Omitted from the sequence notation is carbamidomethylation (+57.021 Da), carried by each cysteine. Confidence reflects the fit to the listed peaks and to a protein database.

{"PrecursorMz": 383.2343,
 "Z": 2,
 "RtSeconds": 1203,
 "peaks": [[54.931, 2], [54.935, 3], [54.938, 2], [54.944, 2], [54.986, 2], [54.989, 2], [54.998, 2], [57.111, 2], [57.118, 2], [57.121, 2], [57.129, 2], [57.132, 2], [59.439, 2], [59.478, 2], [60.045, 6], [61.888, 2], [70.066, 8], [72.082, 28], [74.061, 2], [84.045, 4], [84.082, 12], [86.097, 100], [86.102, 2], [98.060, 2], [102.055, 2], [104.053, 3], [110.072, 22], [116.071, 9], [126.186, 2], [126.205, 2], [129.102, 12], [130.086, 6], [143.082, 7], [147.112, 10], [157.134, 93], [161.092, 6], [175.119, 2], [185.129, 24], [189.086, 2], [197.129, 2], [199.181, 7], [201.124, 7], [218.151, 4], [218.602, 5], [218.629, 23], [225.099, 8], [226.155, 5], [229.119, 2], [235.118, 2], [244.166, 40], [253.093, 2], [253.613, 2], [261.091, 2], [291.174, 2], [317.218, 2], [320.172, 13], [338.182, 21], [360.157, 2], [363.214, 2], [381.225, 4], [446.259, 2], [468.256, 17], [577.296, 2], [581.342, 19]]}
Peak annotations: 60.045 Imm-S; 70.066 Imm-P; 84.082 Imm-K-NH3; 86.097 Imm-L/I; 110.072 Imm-H; 129.102 y(1)-H2O; 130.086 y(1)-NH3; 147.112 y(1); 157.134 a(2); 185.129 b(2); 201.124 IS internal; 225.099 SH internal; 226.155 y(2)-H2O; 235.118 HP internal; 244.166 y(2); 291.174 y(5)++; 320.172 ISH-H2O internal; 338.182 ISH internal; 363.214 y(3)-H2O; 381.225 y(3); 468.256 y(4); 581.342 y(5)
Peptide: ALISHPK
Confidence: high, 98%
Molecular formula: C35H60N10O9
Calculated monoisotopic mass: 764.4545 Da
Precursor mass error: -0.6 ppm
Intensity explained: 73%
Bonds covered: 5 of 6
From protein: GH03305p (Phgdh, Q9VKI8)
Measured neutral mass: 764.454 Da

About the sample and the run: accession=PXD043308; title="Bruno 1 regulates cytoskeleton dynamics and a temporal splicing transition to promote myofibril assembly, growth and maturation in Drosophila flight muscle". Species: Drosophila melanogaster. The study examines how the CELF family RNA-binding protein Bruno 1 (Bru1) controls myofibril assembly, growth and maturation and a developmental splicing transition in Drosophila indirect flight muscle. Whole-proteome label-free mass spectrometry compared control (w1118) and bru1 mutant (bru1M2) flight muscle at 72 h after puparium formation and in 1-day adults, with 4 biological replicates per genotype, alongside mRNA-Seq. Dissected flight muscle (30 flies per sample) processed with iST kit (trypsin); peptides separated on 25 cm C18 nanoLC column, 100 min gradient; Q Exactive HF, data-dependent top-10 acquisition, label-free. Protease for the digest: trypsin. The instrument in this experiment was Q Exactive HF; ions were fragmented by HCD.